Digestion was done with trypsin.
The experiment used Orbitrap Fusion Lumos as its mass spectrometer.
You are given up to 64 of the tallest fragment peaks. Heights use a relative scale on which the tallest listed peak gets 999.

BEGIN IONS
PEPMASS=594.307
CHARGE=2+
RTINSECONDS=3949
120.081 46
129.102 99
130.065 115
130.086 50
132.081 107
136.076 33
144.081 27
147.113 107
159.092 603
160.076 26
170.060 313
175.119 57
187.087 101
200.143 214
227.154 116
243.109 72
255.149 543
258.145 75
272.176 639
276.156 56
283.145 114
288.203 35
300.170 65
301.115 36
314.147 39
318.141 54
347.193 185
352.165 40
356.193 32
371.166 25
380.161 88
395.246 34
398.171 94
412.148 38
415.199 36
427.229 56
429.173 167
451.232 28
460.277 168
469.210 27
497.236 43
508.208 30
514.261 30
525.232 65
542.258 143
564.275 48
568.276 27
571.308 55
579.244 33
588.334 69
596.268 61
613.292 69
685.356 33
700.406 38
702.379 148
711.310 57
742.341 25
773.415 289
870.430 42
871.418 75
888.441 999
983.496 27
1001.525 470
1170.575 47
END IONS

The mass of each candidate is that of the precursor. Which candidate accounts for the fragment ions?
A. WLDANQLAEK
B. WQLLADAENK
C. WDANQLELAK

Option A.

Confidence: 99%
Assignments: 147.11 is y1, 276.16 is y2, 347.19 is y3, 460.28 is y4, 588.33 is y5, 702.38 is y6, 773.42 is y7, 888.44 is y8, 1001.53 is y9, 300.17 is b2, 415.20 is b3, 129.10 is y1-H2O, 130.09 is y1-NH3, 258.15 is y2-H2O, 571.31 is y5-NH3, 685.36 is y6-NH3, 870.43 is y8-H2O, 871.42 is y8-NH3, 711.31 is b6-NH3, 272.18 is a2, 243.11 is internal NQ, 301.12 is internal DAN, 314.15 is internal ANQ, 356.19 is internal NQL, 427.23 is internal ANQL, 429.17 is internal DANQ, 159.09 is imm(W)